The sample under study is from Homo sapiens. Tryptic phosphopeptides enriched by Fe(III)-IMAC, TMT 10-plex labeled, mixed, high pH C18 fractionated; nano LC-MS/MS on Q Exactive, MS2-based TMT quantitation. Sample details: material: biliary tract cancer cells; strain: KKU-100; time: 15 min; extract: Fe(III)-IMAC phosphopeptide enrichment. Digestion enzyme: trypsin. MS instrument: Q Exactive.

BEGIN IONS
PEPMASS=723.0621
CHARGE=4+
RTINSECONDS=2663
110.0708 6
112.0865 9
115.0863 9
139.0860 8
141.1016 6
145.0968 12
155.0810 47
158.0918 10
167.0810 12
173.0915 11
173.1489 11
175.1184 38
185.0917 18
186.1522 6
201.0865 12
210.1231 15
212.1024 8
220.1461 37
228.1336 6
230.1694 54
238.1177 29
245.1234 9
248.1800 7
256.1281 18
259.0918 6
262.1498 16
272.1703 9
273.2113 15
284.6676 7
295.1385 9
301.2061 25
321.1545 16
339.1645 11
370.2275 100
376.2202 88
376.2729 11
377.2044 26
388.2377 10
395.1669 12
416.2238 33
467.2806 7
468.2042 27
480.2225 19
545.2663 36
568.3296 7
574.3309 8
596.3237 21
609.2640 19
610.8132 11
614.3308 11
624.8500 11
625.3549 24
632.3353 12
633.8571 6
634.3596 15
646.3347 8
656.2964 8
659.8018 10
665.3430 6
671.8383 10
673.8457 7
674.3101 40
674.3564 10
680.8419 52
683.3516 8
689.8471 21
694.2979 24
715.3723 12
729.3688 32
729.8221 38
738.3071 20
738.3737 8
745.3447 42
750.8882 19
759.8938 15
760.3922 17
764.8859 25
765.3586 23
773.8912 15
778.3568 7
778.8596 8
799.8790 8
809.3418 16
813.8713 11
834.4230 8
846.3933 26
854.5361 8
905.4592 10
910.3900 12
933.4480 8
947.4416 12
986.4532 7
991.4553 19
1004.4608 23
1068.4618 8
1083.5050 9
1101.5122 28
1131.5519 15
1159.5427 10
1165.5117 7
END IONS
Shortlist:
* (tmt)-AS(ph)PEPQRENAS(ph)PAPGTTAEEAM(ox)SR (probable, 95%)
Modifications: a TMT 6/10/11-plex tag on the N-terminus, phosphorylation on S2, phosphorylation on S11 and oxidation on M22
Formula: C108[13C]4H184N33[15N]O49P2S
Precursor error: -2.0 ppm
Backbone bonds with an ion: 13 of 23
Protein match: Large proline-rich protein BAG6 (BAG6, P46379)
Location: 963-986
Taxon: Homo sapiens
Neutral mass: 2888.219 Da
Order not shown by the fragments: P3-E4, P5-N9, A10-A13, G15-T16, A21-M22
Marked peaks:
- y1, 175.12
- y2, 262.15
- y4, 480.22
- y5, 609.26
- y6, 738.31
- y7, 809.34
- y8, 910.39
- y10, 1068.46
- y11, 1165.51
- b1, 301.21
- b2, 468.20
- b4, 694.30
- b9^2, 659.80
- y1-NH3, 158.09
- y2-NH3, 245.12
- y4-CH4SO, 416.22
- y5-CH4SO, 545.27
- y6-CH4SO, 674.31
- y7-CH4SO, 745.34
- y8-CH4SO, 846.39
- y9-CH4SO, 947.44
- y10-CH4SO, 1004.46
- y11-CH4SO, 1101.51
- b2-H3PO4, 370.23
- b3-H3PO4, 467.28
- b4-H3PO4, 596.32
- b9-H3PO4^2, 610.81
- b10-H3PO4^2, 646.33
- b12-H3PO4^2, 778.36
- b13-H3PO4^2, 813.87
- a1, 273.21
- PGT-H2O internal, 238.12
- PGT internal, 256.13
- imm. R-NH3, 112.09
- whole tag, 230.17
- b12-H3PO4^2 isotope, 778.86